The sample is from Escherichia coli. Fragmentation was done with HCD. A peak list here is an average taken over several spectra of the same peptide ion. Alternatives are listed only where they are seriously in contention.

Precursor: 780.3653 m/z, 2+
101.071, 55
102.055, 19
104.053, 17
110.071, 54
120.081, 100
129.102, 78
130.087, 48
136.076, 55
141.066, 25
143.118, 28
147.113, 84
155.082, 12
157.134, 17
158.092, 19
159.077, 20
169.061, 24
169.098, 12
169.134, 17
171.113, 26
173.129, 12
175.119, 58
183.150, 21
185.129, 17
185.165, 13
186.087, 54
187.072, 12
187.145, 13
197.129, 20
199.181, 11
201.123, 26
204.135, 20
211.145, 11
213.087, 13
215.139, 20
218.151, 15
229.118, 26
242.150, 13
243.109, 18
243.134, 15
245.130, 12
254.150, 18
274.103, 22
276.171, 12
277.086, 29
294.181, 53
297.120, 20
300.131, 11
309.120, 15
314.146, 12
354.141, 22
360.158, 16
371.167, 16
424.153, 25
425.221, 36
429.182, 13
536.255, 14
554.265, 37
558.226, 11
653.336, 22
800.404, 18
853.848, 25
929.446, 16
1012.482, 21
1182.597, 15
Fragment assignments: immonium Q at 101.07 | immonium E at 102.06 | immonium M at 104.05 | immonium F at 120.08 | y1-H2O+ at 129.10 | y1-NH3+ at 130.09 | y1+ at 147.11 | a2+ at 158.09 | b2-NH3+ at 169.06 | b2+ at 186.09 | y2-H2O+ at 276.17 | y2+ at 294.18 | b3-NH3+ at 297.12 | int NQG at 300.13 | b3+ at 314.15 | b4-NH3+ at 354.14 | int VEM at 360.16 | b4+ at 371.17 | int M[+15.9949]EF at 424.15 | y3+ at 425.22 | y4-H2O+ at 536.26 | y4+ at 554.27 | y5+ at 653.34 | y6+ at 800.40 | y7+ at 929.45 | y8-CH4SO+ at 1012.48 | y10-CH4SO+ at 1182.60
Candidate: ANQGIM[+15.9949]EFVEMFK
Probability correct: 0.99
Runners-up: none close
Molecular formula: C69H106N16O21S2
Theoretical neutral mass: 1558.7160 Da
Cleavages seen: 10 of 12
Protein: Serine/threonine kinase YeaG (yeaG, P0ACY3)
Position in protein: 254-266
Residues the ladder does not order: A1-N2, I5-M6